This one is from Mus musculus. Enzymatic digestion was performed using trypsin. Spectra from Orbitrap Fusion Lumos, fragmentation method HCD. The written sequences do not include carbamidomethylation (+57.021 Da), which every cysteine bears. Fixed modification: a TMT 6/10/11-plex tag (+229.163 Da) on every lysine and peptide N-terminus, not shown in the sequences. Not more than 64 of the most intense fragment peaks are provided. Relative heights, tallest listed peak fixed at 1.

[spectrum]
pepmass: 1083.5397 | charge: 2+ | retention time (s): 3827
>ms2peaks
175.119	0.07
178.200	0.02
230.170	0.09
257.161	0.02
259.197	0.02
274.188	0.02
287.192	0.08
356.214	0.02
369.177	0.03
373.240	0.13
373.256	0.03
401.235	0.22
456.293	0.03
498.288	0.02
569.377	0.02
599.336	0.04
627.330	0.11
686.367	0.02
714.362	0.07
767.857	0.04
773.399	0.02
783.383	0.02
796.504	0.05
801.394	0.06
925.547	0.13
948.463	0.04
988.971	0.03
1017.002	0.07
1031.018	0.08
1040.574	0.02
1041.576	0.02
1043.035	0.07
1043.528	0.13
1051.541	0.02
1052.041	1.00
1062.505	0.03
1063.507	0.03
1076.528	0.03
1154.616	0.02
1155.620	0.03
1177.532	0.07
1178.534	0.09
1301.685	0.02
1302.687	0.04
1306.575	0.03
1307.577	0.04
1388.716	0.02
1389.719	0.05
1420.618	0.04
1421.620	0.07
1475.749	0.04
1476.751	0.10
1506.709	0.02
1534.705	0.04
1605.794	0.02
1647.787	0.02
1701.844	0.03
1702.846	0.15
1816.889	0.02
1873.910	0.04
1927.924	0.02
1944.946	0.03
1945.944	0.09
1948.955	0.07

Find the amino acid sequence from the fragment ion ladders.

From precursor m/z 1083.5397 and charge 2+, the neutral mass comes to 2165.065 Da.

y series (read from the C-terminus; start 19.018, water plus a proton):
y1 175.119: +156.101 = R
y2 274.188: +99.069 = V
y3 373.256: +99.068 = V
The gap from the last y ion to the whole peptide (MH+) is 1792.82, which corresponds to an open gap

Here is the b series, read from the N-terminus and starting from a proton (1.007):
b1 287.192: +286.185 = G with the terminal +229.16
b2 401.235: +114.043 = N
b3 498.288: +97.053 = P
b4 627.330: +129.042 = E
b5 714.362: +87.032 = S
b6 801.394: +87.032 = S
b7 948.463: +147.069 = F
b8 1062.505: +114.042 = N
b9 1177.532: +115.027 = D
b10 1306.575: +129.043 = E
b11 1420.618: +114.043 = N

Given the precursor mass, the b ion at 1420.618 and the y ion at 373.256 break bonds that are 373.21 apart: an open gap

Partial sequence: GNPESSFNDEN<gap 373.21>VVR.

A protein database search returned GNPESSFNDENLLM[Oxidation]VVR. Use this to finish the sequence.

LLM[Oxidation] accounts for the 373.21 gap (calc. 373.204).
The peptide's calculated mass is 2165.063 Da.

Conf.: 0.99
Ion assignments: y(1) 175.12, y(2) 274.19, y(3) 373.26, b(1) 287.19, b(2) 401.24, b(3) 498.29, b(4) 627.33, b(5) 714.36, b(6) 801.39, b(7) 948.46, b(8) 1062.51, b(9) 1177.53, b(10) 1306.58, b(11) 1420.62, y(2)-NH3 257.16, y(4)-CH4SO 456.29, y(5)-CH4SO 569.38, y(7)-CH4SO 796.50, y(8)-CH4SO 925.55, y(9)-CH4SO 1040.57, y(10)-CH4SO 1154.62, y(11)-CH4SO 1301.69, y(12)-CH4SO 1388.72, y(13)-CH4SO 1475.75, y(15)-CH4SO 1701.84, b(6)-H2O 783.38, a(1) 259.20, a(2) 373.24, a(4) 599.34, a(5) 686.37, a(6) 773.40, prec-CH4SO²⁺ 1051.54, intact tag 230.17, y(9)-CH4SO 13C 1041.58, b(8) 13C 1063.51, y(10)-CH4SO 13C 1155.62, b(9) 13C 1178.53, b(10) 13C 1307.58, b(11) 13C 1421.62